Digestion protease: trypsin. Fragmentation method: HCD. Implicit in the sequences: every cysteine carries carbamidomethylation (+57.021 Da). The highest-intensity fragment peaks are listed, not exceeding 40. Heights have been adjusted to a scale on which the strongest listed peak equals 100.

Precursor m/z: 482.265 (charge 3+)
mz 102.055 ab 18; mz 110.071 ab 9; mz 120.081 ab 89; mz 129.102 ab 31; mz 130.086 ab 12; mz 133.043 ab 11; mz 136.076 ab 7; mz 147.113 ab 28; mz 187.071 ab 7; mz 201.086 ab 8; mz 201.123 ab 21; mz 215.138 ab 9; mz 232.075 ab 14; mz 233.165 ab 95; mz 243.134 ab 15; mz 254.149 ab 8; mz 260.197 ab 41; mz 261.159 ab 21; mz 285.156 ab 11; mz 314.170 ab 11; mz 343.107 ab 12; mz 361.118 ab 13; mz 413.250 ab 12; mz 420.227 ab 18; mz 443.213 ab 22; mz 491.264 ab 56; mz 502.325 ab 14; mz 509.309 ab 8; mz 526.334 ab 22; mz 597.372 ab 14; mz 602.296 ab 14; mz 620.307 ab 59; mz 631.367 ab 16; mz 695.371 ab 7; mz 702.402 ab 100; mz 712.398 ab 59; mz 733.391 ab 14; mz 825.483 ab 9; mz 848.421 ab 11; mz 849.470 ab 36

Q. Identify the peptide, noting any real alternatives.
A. KLNGLADLEACIK, secure

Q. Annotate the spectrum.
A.
m/z 102.055: imm E
m/z 129.102: y1-H2O
m/z 130.086: y1-NH3
m/z 133.043: imm C(cam)
m/z 147.113: y1
m/z 260.197: y2
m/z 285.156: int. LNG
m/z 314.170: int. LEA
m/z 343.107: int. EAC-H2O
m/z 361.118: int. EAC
m/z 413.250: b4
m/z 420.227: y3
m/z 491.264: y4
m/z 509.309: b5-NH3
m/z 526.334: b5
m/z 597.372: b6
m/z 620.307: y5
m/z 695.371: b7-NH3
m/z 712.398: b7
m/z 733.391: y6
m/z 825.483: b8
m/z 848.421: y7
Likely interfering peptide: LFAELEIK, charge 2, m/z 481.78; its peaks: b2 261.159, y4 502.325, y5 631.367, y6 702.402, y7 849.470